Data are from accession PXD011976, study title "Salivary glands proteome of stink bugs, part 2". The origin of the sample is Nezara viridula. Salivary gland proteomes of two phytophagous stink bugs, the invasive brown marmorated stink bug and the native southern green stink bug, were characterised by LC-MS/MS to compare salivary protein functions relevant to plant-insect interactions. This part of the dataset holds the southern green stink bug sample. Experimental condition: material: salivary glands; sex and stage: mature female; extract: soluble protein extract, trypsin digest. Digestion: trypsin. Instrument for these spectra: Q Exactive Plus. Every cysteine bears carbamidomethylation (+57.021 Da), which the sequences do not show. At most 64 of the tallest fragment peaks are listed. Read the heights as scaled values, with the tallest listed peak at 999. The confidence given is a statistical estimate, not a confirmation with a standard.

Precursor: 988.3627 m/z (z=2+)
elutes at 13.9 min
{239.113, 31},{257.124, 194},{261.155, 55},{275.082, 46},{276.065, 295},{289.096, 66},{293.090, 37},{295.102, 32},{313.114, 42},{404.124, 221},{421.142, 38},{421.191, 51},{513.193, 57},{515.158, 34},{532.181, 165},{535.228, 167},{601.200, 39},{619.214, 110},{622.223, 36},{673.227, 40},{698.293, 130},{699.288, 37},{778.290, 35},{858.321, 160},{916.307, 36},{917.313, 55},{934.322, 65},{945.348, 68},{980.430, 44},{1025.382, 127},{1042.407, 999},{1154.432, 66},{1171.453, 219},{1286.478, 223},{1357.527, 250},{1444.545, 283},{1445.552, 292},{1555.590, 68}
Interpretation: DCQQSADEPSCYNCNK
P(correct): 0.99
Alternative assignments: none in contention
PTMs: only the fixed ones
Monoisotopic mass: 1974.7142 Da
Intensity explained: 93%
Bonds covered: 13 of 15
Protein's organism: Nezara viridula
Observed mass: 1974.711 Da
Residues whose order the peaks leave open: D1-C2, N15-K16
Annotation: 257.124 [internal-QQ] | 261.155 [y2] | 275.082 [internal-NC] | 276.065 [b2] | 289.096 [internal-CQ] | 404.124 [b3] | 421.191 [y3] | 513.193 [y8-NH3++] | 515.158 [b4-NH3] | 532.181 [b4] | 535.228 [y4] | 601.200 [b5-H2O] | 619.214 [b5] | 673.227 [b6-NH3] | 698.293 [y5] | 778.290 [y13-NH3++] | 858.321 [y6] | 916.307 [b8-H2O] | 934.322 [b8] | 945.348 [y7] | 1025.382 [y8-NH3] | 1042.407 [y8] | 1154.432 [y9-NH3] | 1171.453 [y9] | 1286.478 [y10] | 1357.527 [y11] | 1444.545 [y12] | 1445.552 [y12 13C] | 1555.590 [y13-NH3]